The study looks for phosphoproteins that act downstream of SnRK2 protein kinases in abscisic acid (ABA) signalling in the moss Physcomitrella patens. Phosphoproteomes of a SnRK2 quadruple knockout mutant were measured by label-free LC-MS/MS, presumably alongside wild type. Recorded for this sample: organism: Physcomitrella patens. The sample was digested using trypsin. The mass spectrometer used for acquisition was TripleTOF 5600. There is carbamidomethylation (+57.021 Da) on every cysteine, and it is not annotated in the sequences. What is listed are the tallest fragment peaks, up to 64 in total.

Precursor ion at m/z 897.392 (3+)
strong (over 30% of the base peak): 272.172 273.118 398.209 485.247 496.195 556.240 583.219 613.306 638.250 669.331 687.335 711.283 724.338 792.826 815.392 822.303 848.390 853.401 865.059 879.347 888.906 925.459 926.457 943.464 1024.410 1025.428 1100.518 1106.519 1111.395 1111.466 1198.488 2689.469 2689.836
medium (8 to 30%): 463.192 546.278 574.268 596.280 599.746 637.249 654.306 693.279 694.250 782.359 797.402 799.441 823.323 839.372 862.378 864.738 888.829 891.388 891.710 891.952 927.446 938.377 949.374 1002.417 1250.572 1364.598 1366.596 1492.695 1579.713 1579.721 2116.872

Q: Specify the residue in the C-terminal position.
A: Arginine (R)

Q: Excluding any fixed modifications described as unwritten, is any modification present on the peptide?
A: Yes - phosphorylation on S26.

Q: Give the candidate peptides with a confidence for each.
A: ASGGPGFLQQYGSGGGASSGQQQSGS[Phospho]PR
Confidence: near certain, 99%

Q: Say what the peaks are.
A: 272.172: y2, 273.118: b4, 398.209: y4-H3PO4, 485.247: y5-H3PO4, 496.195: y4, 556.240: y10(2+), 574.268: b7, 583.219: y5, 599.746: y11(2+), 613.306: y6-H3PO4, 669.331: b8-H2O, 687.335: b8, 693.279: y6-H2O, 694.250: y6-NH3, 711.283: y6, 792.826: y17(2+), 797.402: b9-H2O, 815.392: b9, 822.303: y7-NH3, 864.738: p-H3PO4(3+), 891.388: p-H2O(3+), 891.710: p-NH3(3+), 925.459: b10-H2O, 926.457: y9-H3PO4, 938.377: y19(2+), 943.464: b10, 949.374: y8-H2O, 1002.417: y20(2+), 1024.410: y9, 1100.518: y11-H3PO4, 1106.519: b11, 1111.466: y10, 1198.488: y11, 1250.572: b13, 1364.598: b15, 1492.695: b17, 1579.713: b18, 2116.872: y21

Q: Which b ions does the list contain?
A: b4, b7, b8, b9, b10, b11, b13, b15, b17 and b18.

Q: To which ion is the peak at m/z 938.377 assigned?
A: Identity of m/z 938.377: y19(2+) - the last 19 residues (QYGSGGGASSGQQQSGSPR), charge 2+.

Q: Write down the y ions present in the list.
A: y2, y4, y5, y6, y9, y10, y11, y17, y19, y20 and y21.